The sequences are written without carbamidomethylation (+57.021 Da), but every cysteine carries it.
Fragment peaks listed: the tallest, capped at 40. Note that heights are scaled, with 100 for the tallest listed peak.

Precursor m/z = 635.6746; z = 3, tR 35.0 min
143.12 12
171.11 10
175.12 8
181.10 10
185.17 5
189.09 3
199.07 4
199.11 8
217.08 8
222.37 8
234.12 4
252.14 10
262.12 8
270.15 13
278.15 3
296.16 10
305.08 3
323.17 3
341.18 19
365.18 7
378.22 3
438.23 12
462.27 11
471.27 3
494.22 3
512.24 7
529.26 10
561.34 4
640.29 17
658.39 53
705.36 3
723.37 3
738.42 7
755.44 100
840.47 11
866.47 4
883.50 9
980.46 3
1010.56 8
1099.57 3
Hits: {"AVPTAAPPTSEQPPVSSLR": "90%"}
Formula: C83H137N23O28 | Mass error: +0.9 ppm | Explained intensity: 81% | Bonds covered: 8 of 18 | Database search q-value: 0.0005 | Organism: Sordaria macrospora | Observed mass: 1904.002 Da
Peak assignments:
m/z 143.12: a2
m/z 171.11: b2
m/z 175.12: y1
m/z 181.10: int. PT-H2O
m/z 189.09: int. TS
m/z 199.07: int. SE-H2O
m/z 199.11: int. PT
m/z 217.08: int. SE
m/z 252.14: int. PTA-H2O
m/z 270.15: int. PTA
m/z 278.15: int. PPT-H2O
m/z 296.16: int. PPT
m/z 323.17: int. QPP
m/z 341.18: int. PTAA
m/z 378.22: y7++
m/z 438.23: int. PTAAP
m/z 462.27: y4
m/z 512.24: int. PPTSE
m/z 561.34: y5
m/z 640.29: int. PPTSEQ
m/z 658.39: y6
m/z 738.42: y7-NH3
m/z 755.44: y7
m/z 866.47: y8-NH3
m/z 883.50: y8
m/z 1099.57: y10

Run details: Origin (species): Sordaria macrospora. Recorded for this sample: genotype: wild type; medium: SWG medium. Cleavage enzyme: trypsin. Which instrument and fragmentation? Q Exactive HF and HCD.